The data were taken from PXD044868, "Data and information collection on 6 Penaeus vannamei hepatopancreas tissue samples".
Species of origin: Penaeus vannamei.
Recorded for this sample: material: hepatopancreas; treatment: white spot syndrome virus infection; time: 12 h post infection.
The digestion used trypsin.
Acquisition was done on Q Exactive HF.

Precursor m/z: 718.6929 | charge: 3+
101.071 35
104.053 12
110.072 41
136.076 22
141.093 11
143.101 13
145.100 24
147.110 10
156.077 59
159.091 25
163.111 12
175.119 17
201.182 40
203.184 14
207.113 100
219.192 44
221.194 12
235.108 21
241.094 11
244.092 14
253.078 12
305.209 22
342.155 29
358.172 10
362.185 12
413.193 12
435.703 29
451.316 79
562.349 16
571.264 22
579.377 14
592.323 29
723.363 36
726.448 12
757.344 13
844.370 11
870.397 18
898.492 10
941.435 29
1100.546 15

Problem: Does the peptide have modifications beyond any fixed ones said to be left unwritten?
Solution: Yes; an iTRAQ 8-plex tag on the N-terminus, oxidation on M5 and an iTRAQ 8-plex tag on K14.

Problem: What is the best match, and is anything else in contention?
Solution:
#1 (+304.21)-SEAMM(+15.99)ALSDGDFQK(+304.21) (99%)

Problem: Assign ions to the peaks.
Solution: Imm-Q = 101.071 | Imm-M = 104.053 | intact tag = 305.209 | y(1) = 451.316 | y(2)-NH3 = 562.349 | y(2) = 579.377 | b(3) = 592.323 | b(4) = 723.363 | y(3) = 726.448 | b(5) = 870.397 | y(5) = 898.492 | b(6) = 941.435 | y(7) = 1100.546

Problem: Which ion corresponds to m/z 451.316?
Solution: The identity of the m/z 451.316 peak is y(1): the last residue (K), charge 1+.

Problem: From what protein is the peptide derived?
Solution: Hsc70-interacting protein (C7M84_013305, A0A423SW82), residues 89 to 102 (not unique: other genes encoding it, 1).

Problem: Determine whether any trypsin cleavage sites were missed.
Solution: None.